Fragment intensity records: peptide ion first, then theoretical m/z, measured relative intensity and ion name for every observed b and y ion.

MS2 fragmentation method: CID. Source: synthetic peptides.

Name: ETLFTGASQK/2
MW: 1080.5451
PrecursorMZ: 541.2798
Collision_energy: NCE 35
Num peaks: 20
231.098 6 b2
275.171 5 y2
296.158 1 y6++
344.182 6 b3
362.203 35 y3
369.693 7 y7++
426.235 15 y8++
433.241 12 y4
476.759 3 y9++
490.262 91 y5
491.250 24 b4
591.310 100 y6
592.298 30 b5
649.319 4 b6
720.356 6 b7
738.378 48 y7
807.388 1 b8
851.462 20 y8
935.447 5 b9
952.510 2 y9

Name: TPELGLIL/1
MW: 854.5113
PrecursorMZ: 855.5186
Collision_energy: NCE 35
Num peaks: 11
245.186 1 y2
328.150 2 b3
358.270 1 y3
415.292 1 y4
441.234 6 b4
498.256 10 b5
528.376 6 y5
611.340 65 b6
657.418 2 y6
724.424 100 b7
754.471 2 y7

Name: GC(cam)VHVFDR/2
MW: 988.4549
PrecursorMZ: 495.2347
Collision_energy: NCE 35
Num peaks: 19
175.119 22 y1
218.059 25 b2
268.645 1 y4++
277.131 4 b5++
290.146 6 y2
317.128 5 b3
337.174 62 y5++
350.665 1 b6++
386.709 40 y6++
408.179 1 b7++
437.214 69 y3
454.187 30 b4
536.283 77 y4
553.255 38 b5
673.342 100 y5
700.324 7 b6
772.410 34 y6
815.350 30 b7
932.441 1 y7

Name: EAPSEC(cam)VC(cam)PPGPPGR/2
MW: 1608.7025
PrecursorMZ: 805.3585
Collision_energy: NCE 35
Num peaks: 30
298.140 1 b3
329.193 1 y3
339.190 1 y7++
385.172 1 b4
419.205 1 y8++
426.246 10 y4
468.740 1 y9++
483.267 3 y5
514.214 4 b5
548.755 1 y10++
580.320 7 y6
613.276 2 y11++
674.245 2 b6
677.373 100 y7
705.319 87 y13++
740.837 4 y14++
773.313 16 b7
837.404 31 y8
933.344 29 b8
936.472 7 y9
1030.397 1 b9
1096.503 12 y10
1127.450 1 b10
1184.471 5 b11
1225.545 2 y11
1281.524 1 b12
1312.577 1 y12
1378.577 1 b13
1409.630 1 y13
1435.598 1 b14

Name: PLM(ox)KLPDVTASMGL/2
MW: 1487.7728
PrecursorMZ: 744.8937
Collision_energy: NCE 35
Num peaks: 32
211.144 1 b2
320.164 15 y3
358.180 17 b3
406.223 2 b7++
407.196 18 y4
478.233 13 y5
486.274 39 b4
506.281 6 b9++
541.799 10 b10++
566.308 7 y11++
579.281 57 y6
585.315 56 b11++
599.359 81 b5
639.825 14 y12++
650.836 21 b12++
678.349 22 y7
679.346 100 b13++
696.367 20 y13++
696.411 20 b6
793.376 10 y8
811.438 17 b7
890.429 72 y9
910.507 49 b8
1003.513 14 y10
1011.554 18 b9
1082.591 23 b10
1131.608 6 y11
1169.623 13 b11
1278.643 4 y12
1300.664 12 b12
1357.685 1 b13
1391.727 1 y13

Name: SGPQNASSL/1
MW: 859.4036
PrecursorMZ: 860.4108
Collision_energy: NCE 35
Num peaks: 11
306.166 1 y3
370.172 11 b4
377.203 1 y4
484.215 17 b5
491.246 11 y5
555.252 82 b6
619.305 4 y6
642.284 50 b7
716.357 100 y7
729.316 42 b8
773.379 3 y8

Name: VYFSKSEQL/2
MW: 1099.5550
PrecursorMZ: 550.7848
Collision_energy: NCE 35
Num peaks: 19
260.160 3 y2
263.139 36 b2
346.185 1 y6++
356.687 1 b6++
389.203 1 y3
410.207 8 b3
419.719 5 y7++
476.235 11 y4
485.237 20 b8++
497.239 5 b4
501.251 4 y8++
604.330 5 y5
625.334 4 b5
691.362 17 y6
712.366 1 b6
838.430 100 y7
841.409 6 b7
969.468 7 b8
1001.494 2 y8

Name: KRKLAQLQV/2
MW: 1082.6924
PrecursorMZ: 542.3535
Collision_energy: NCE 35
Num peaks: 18
246.145 5 y2
285.203 3 b2
299.213 2 b5++
359.229 3 y3
363.243 2 b6++
400.255 1 y7++
413.298 2 b3
419.785 10 b7++
478.306 4 y8++
483.814 100 b8++
487.287 2 y4
526.382 19 b4
558.325 1 y5
597.419 5 b5
725.478 11 b6
799.504 3 y7
838.562 19 b7
955.605 1 y8

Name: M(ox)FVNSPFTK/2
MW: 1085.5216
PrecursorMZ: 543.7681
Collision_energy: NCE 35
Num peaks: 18
246.644 1 y4++
248.160 3 y2
290.160 1 y5++
295.111 35 b2
347.182 1 y6++
394.180 56 b3
395.229 9 y3
396.716 2 y7++
470.250 1 y8++
492.282 24 y4
508.222 11 b4
579.314 23 y5
595.254 9 b5
693.357 100 y6
792.425 77 y7
839.376 3 b7
939.493 7 y8
940.423 9 b8

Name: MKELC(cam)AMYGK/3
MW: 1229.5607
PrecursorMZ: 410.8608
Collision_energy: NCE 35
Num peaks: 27
147.113 2 y1
184.102 1 y3++
195.096 1 b3++
204.134 3 y2
249.623 4 y4++
260.143 2 b2
285.141 4 y5++
331.654 16 b5++
365.157 15 y6++
367.172 34 b6++
367.198 34 y3
389.185 14 b3
421.699 1 y7++
432.692 4 b7++
486.220 3 y8++
498.238 25 y4
502.269 9 b4
514.224 3 b8++
542.735 2 b9++
550.267 100 y9++
569.275 30 y5
662.300 3 b5
729.306 1 y6
733.337 5 b6
842.390 1 y7
864.378 1 b7
971.432 1 y8

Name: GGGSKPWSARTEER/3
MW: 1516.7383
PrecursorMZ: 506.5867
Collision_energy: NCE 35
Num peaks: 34
172.072 1 b3
175.119 6 y1
194.103 1 b5++
217.106 1 y3++
259.104 3 b4
267.630 1 y4++
304.162 27 y2
345.680 1 y5++
379.185 1 b8++
381.199 1 y6++
387.199 1 b5
424.715 2 y7++
433.204 1 y3
484.251 1 b6
492.754 3 b10++
517.754 2 y8++
534.252 3 y4
543.278 1 b11++
566.281 100 y9++
607.799 36 b12++
630.328 12 y10++
670.331 1 b7
672.321 12 b13++
673.844 7 y11++
690.353 1 y5
702.355 7 y12++
757.363 1 b8
761.390 1 y6
828.400 8 b9
848.422 1 y7
984.501 1 b10
1034.501 1 y8
1085.549 1 b11
1131.554 1 y9

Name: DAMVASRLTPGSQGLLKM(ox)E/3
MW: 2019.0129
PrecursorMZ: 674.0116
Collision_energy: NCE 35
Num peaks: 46
212.099 1 y3++
295.096 13 y2
318.112 10 b3
325.183 1 y5++
366.179 2 b7++
417.180 9 b4
422.721 1 b8++
423.191 18 y3
461.239 2 y8++
473.245 42 b9++
488.217 9 b5
536.275 14 y4
538.276 100 y10++
550.282 3 b11++
575.249 3 b6
588.800 14 y11++
593.798 7 b12++
645.342 8 y12++
649.359 10 y5
686.338 6 b14++
706.380 14 y6
723.393 5 y13++
731.350 8 b7
742.880 21 b15++
766.909 9 y14++
799.422 38 b16++
802.427 66 y15++
834.439 5 y7
844.435 19 b8
851.961 44 y16++
863.469 30 b17++
917.482 20 y17++
921.471 2 y8
936.987 65 b18++
945.482 67 b9
953.000 2 y18++
978.492 3 y9
1042.535 1 b10
1075.545 28 y10
1099.556 1 b11
1176.593 1 y11
1186.589 1 b12
1314.647 1 b13
1484.753 1 b15
1597.837 1 b16
1725.932 1 b17

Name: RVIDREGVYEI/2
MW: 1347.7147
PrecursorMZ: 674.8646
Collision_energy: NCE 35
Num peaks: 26
256.177 1 b2
261.145 1 y2
320.698 3 b5++
369.261 6 b3
385.219 10 b6++
413.730 4 b7++
424.208 2 y3
433.224 1 y7++
463.264 7 b8++
484.288 100 b4
523.276 1 y4
544.796 20 b9++
547.280 1 y9++
580.298 1 y5
596.814 1 y10++
609.317 94 b10++
640.389 4 b5
709.340 1 y6
769.432 1 b6
826.453 1 b7
865.441 97 y7
925.521 1 b8
980.468 7 y8
1088.585 1 b9
1093.552 6 y9
1192.621 11 y10

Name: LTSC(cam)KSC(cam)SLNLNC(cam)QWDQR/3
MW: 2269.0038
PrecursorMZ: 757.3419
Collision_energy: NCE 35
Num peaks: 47
215.139 1 b2
302.171 1 b3
303.178 72 y2
339.168 1 b6++
418.204 45 y3
419.183 11 b7++
446.690 15 y6++
462.202 5 b4
503.712 17 y7++
519.241 7 b9++
560.254 32 y8++
576.263 36 b10++
590.297 13 b5
604.284 77 y4
617.275 38 y9++
632.805 73 b11++
673.817 15 y10++
677.329 8 b6
689.826 48 b12++
717.333 13 y11++
732.342 54 y5
769.842 17 b13++
797.348 6 y12++
833.871 39 b14++
837.359 10 b7
840.865 6 y13++
892.373 79 y6
904.912 12 y14++
924.391 14 b8
926.911 40 b15++
984.424 93 b16++
984.927 93 y15++
1006.416 97 y7
1028.443 100 y16++
1037.475 33 b9
1048.453 25 b17++
1078.967 5 y17++
1119.500 23 y8
1151.518 16 b10
1233.543 22 y9
1264.602 17 b11
1346.627 1 y10
1378.645 8 b12
1433.659 1 y11
1538.676 1 b13
1666.735 1 b14
1967.841 1 b16